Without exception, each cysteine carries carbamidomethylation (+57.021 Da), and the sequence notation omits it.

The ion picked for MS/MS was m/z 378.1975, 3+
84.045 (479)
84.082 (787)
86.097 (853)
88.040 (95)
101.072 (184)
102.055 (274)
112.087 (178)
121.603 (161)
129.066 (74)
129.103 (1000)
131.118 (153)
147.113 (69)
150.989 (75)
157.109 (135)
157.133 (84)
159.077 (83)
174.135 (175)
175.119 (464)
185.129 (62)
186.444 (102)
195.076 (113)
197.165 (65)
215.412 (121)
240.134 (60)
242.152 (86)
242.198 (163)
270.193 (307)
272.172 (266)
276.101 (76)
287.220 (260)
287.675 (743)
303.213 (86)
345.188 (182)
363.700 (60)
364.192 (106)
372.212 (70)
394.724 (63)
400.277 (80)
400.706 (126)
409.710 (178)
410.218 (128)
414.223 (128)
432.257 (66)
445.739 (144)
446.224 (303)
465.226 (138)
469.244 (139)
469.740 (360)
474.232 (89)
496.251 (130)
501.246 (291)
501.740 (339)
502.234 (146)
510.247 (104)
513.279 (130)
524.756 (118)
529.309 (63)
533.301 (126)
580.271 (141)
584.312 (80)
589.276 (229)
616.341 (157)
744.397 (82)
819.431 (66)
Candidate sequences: {"LQM[+15.9949]QSEKPR": "confident, 99%"}
Modified residues: oxidation on M3
Cleavages seen: 7 of 8
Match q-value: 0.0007
Protein match: ADP/ATP translocase (Esi_0211_0009, D7FR66)
Position in protein: 242-250
Organism: Ectocarpus siliculosus
Stretches of unproven order: E6-K7
Fragment assignments: 84.045 (imm(E-H2O)), 84.082 (imm(K-NH3)), 86.097 (imm(L/I)), 101.072 (imm(Q)), 102.055 (imm(E)), 112.087 (imm(R-NH3)), 157.109 (y1-H2O), 175.119 (y1), 242.152 (b2), 272.172 (y2), 363.700 (y6-H2O(2+)), 364.192 (y6-NH3(2+)), 414.223 (y7-CH4SO(2+)), 446.224 (y7(2+)), 501.246 (y8-H2O(2+)), 501.740 (y8-NH3(2+)), 510.247 (y8(2+)), 529.309 (y4), 616.341 (y5), 744.397 (y6)

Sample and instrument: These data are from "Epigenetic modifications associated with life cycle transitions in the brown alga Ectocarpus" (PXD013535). The sample was obtained from Ectocarpus siliculosus. Recorded for this sample: strain: Ec32; material: histones from isolated nuclei; extract: acid-extracted histones, SDS-PAGE gel band, protease digest. For digestion, trypsin was used. The mass spectrometer used was Q Exactive HF-X, with HCD as the fragmentation method.